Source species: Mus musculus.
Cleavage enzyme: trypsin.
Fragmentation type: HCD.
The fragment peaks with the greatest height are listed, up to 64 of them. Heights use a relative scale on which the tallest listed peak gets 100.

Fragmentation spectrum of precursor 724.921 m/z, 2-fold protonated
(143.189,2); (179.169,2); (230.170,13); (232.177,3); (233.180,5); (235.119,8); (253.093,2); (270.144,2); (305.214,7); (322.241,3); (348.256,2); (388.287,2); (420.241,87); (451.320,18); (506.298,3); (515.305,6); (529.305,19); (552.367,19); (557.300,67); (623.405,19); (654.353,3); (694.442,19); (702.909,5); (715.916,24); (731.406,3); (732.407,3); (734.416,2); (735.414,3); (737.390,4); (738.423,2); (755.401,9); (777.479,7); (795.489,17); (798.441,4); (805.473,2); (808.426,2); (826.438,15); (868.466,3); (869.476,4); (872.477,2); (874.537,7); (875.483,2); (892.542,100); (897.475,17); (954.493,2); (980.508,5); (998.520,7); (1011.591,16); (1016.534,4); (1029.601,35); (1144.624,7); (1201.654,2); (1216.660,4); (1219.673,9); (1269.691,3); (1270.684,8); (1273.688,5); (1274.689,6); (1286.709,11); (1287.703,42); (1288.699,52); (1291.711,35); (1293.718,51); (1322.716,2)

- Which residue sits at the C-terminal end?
  Residue: lysine (K).

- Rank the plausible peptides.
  {"[+304.2071]-DHPTAATK[+304.2071]": 0.99}

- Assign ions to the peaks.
  int HP = 235.119; int PTA = 270.144; whole tag = 305.214; b1 = 420.241; y1 = 451.320; y7-H2O++ = 506.298; y7++ = 515.305; a2 = 529.305; y2 = 552.367; b2 = 557.300; y3 = 623.405; b3 = 654.353; y4 = 694.442; precursor-H2O++ = 715.916; b4-H2O = 737.390; b4 = 755.401; y5-H2O = 777.479; y5 = 795.489; a5 = 798.441; b5-H2O = 808.426; b5 = 826.438; a6 = 869.476; y6-H2O = 874.537; y6 = 892.542; b6 = 897.475; b7-H2O = 980.508; b7 = 998.520; y7-H2O = 1011.591; y7 = 1029.601

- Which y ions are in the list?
  y1, y2, y3, y4, y5, y6 and y7.

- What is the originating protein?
  Pyruvate carboxylase, mitochondrial (Pc, Q05920), residues 435 to 442; number of other genes with the same peptide: 1.

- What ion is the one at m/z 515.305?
  The peak at m/z 515.305 is y7++: the last 7 residues (HPTAATK), charge 2+.